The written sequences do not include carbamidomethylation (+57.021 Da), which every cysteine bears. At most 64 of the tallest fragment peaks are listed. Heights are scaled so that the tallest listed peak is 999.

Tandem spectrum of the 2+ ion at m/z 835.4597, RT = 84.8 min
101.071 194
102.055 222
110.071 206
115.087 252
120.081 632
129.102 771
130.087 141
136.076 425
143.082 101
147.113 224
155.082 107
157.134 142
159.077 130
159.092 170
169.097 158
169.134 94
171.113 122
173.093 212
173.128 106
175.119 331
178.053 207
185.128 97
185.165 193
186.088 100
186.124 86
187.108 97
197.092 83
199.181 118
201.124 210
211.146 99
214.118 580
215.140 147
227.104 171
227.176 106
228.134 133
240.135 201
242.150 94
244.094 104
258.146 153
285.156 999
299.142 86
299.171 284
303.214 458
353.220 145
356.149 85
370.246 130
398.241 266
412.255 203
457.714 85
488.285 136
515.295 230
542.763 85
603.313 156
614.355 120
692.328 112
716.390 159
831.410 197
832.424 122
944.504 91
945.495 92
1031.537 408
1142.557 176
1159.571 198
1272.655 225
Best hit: VNALLQSLDIDNNLK
Est. probability: 0.99
Calculated monoisotopic mass: 1668.9046 Da | Matched intensity: 42% | Bonds covered: 10 of 14 | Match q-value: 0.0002 | Protein match: Uncharacterized protein (AXG93_885s1090, A0A176WCY1) | Taxon: Marchantia polymorpha | Order not shown by the fragments: V1-N2, L5-Q6, N12-L14
Assigned peaks:
101.071 194 Imm-Q
102.055 222 unknown
110.071 206 unknown
115.087 252 unknown
120.081 632 unknown
129.102 771 y1-H2O
130.087 141 y1-NH3
136.076 425 unknown
143.082 101 unknown
147.113 224 y1
155.082 107 unknown
157.134 142 unknown
159.077 130 unknown
159.092 170 unknown
169.097 158 unknown
169.134 94 unknown
171.113 122 unknown
173.093 212 unknown
173.128 106 unknown
175.119 331 unknown
178.053 207 unknown
185.128 97 unknown
185.165 193 unknown
186.088 100 unknown
186.124 86 a2
187.108 97 unknown
197.092 83 b2-NH3
199.181 118 unknown
201.124 210 unknown
211.146 99 unknown
214.118 580 b2
215.140 147 unknown
227.104 171 unknown
227.176 106 unknown
228.134 133 unknown
240.135 201 unknown
242.150 94 unknown
244.094 104 unknown
258.146 153 unknown
285.156 999 b3
299.142 86 unknown
299.171 284 int. NAL
303.214 458 unknown
353.220 145 unknown
356.149 85 unknown
370.246 130 a4
398.241 266 b4
412.255 203 int. NALL
457.714 85 unknown
488.285 136 y4
515.295 230 unknown
542.763 85 unknown
603.313 156 y5
614.355 120 unknown
692.328 112 unknown
716.390 159 y6
831.410 197 y7
832.424 122 unknown
944.504 91 y8
945.495 92 unknown
1031.537 408 y9
1142.557 176 y10-NH3
1159.571 198 unknown
1272.655 225 y11

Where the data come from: Source species: Marchantia polymorpha. Peptides were generated by digestion with trypsin. Instrument: Q Exactive (fragmentation by HCD).